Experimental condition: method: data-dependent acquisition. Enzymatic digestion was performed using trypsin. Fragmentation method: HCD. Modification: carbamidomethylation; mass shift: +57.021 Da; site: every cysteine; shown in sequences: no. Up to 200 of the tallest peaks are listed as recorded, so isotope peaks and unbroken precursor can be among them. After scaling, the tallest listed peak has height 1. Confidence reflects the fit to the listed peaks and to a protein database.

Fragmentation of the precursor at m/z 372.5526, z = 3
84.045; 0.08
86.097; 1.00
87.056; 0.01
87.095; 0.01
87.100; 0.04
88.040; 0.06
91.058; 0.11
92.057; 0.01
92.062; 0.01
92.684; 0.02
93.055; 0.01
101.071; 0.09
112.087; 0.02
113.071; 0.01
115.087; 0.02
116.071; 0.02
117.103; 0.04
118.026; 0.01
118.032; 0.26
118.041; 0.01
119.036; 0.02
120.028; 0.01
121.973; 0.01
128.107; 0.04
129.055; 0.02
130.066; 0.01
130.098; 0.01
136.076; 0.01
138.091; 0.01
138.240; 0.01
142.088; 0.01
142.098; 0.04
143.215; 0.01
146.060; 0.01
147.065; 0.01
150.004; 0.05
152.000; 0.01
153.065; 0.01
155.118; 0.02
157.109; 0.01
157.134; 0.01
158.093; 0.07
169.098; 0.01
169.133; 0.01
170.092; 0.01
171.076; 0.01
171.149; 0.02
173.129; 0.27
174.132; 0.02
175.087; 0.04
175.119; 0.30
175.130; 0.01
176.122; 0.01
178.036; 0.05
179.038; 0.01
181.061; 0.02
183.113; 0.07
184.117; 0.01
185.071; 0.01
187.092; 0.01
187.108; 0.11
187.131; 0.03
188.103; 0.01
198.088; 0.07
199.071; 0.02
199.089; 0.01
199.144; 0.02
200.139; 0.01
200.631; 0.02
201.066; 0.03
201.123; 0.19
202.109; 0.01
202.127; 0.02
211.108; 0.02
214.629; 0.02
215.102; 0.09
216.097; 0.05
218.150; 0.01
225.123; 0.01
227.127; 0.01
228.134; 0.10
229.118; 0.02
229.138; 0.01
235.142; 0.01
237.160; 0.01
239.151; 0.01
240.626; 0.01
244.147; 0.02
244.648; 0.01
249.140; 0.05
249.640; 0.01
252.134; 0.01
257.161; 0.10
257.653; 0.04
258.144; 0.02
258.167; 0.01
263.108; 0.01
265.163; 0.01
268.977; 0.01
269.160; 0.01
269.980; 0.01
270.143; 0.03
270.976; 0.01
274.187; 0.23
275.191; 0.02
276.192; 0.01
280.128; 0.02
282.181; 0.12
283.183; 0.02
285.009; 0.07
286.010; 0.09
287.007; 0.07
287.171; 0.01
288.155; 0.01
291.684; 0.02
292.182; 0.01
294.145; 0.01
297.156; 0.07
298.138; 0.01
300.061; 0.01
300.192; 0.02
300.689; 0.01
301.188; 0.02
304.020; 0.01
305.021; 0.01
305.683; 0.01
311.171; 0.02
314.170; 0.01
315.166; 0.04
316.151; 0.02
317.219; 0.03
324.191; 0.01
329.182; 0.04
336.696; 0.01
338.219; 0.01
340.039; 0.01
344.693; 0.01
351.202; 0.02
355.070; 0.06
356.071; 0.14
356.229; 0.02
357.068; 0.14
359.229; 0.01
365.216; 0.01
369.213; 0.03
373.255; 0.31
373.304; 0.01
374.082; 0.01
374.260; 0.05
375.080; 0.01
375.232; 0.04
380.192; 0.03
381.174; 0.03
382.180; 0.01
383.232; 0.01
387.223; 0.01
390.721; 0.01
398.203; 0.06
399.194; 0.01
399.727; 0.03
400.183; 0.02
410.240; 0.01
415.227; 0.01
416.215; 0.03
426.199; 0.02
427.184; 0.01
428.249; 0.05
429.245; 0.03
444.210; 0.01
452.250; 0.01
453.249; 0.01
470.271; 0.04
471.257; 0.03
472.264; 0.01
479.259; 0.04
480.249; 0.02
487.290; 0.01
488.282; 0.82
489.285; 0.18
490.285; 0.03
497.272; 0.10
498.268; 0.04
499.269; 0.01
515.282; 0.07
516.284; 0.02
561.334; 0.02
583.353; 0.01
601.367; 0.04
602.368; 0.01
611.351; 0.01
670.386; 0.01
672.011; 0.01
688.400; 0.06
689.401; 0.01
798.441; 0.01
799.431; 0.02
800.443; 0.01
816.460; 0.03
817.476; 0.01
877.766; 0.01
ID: VTVQSLDVVR - confident, 99%
Monoisotopic mass: 1114.6346 Da | Intensity explained: 64% | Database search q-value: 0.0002 | Observed mass: 1114.636 Da | Order taken from the database: V1-T2
Matched peaks: y1 175.119, y2 274.187, y3++ 187.131, y4 488.282, y5 601.367, y5++ 301.188, y6 688.400, y7 816.460, b2 201.123, b3 300.192, b4 428.249, b5 515.282, y1-H2O 157.109, y1-NH3 158.093, y2-NH3 257.161, y3-NH3 356.229, y4-H2O 470.271, y4-NH3 471.257, y5-H2O 583.353, y5-H2O++ 292.182, y6-H2O 670.386, y7-H2O 798.441, y7-NH3 799.431, y7-H2O++ 399.727, b2-H2O 183.113, b3-H2O 282.181, b4-H2O 410.240, b5-H2O 497.272, a2 173.129, a5 487.290, int(VV-CO) 171.149, int(DV-CO) 187.108, int(QS-CO) 188.103, int(QS-H2O) 198.088, int(VV) 199.144, int(VQ-CO) 200.139, int(DV) 215.102, int(QS) 216.097, int(VQ) 228.134, int(LD) 229.118, int(VQS-H2O) 297.156, int(SLD-H2O) 298.138, int(TVQ-H2O) 311.171, int(DVV) 314.170, int(VQS) 315.166, int(SLD) 316.151, int(TVQ) 329.182, int(TVQS) 416.215, int(QSLD) 444.210, Q-NH3 immonium 84.045, L/I immonium 86.097, D immonium 88.040, Q immonium 101.071, R-NH3 immonium 112.087, L/I immonium 13C 87.100, a2 13C 174.132, y1 13C 176.122, b2-H2O 13C 184.117, int(QS-H2O) 13C 199.089, b2 13C 202.127, int(VQ) 13C 229.138, y2-NH3 13C 258.167, y2 13C 275.191, y2 13C2 276.192, b3-H2O 13C 283.183, y4-NH3 13C 472.264, y4 13C 489.285, y4 13C2 490.285, b5 13C 516.284, y5 13C 602.368, y6 13C 689.401